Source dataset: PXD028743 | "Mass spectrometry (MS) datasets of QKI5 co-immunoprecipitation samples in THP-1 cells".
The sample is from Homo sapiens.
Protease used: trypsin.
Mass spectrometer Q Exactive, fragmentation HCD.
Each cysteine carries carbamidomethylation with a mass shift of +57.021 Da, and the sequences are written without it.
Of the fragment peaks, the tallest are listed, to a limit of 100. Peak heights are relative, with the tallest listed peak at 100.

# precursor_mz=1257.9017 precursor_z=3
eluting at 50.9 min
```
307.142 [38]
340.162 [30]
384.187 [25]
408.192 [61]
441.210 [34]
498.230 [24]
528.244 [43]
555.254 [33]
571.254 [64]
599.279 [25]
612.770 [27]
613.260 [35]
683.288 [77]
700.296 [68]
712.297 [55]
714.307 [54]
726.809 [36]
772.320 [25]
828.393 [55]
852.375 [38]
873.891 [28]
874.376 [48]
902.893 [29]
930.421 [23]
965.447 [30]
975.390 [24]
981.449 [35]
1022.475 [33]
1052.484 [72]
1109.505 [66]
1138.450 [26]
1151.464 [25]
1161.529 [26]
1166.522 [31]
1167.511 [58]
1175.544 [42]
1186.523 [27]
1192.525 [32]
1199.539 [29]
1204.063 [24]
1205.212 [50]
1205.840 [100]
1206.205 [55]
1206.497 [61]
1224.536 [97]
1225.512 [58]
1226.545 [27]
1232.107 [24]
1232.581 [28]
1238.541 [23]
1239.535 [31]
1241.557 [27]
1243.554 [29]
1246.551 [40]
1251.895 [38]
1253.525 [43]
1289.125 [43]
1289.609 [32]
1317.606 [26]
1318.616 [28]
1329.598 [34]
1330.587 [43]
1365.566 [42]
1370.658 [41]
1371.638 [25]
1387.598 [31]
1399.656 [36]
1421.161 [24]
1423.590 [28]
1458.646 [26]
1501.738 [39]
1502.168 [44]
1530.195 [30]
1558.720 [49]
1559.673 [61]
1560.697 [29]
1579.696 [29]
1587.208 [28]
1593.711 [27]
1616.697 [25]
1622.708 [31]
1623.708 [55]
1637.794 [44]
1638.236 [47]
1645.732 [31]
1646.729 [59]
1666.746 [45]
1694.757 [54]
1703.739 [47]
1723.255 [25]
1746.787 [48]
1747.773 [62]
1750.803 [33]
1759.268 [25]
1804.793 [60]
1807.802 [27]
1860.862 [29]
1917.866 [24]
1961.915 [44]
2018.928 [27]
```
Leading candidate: unidentified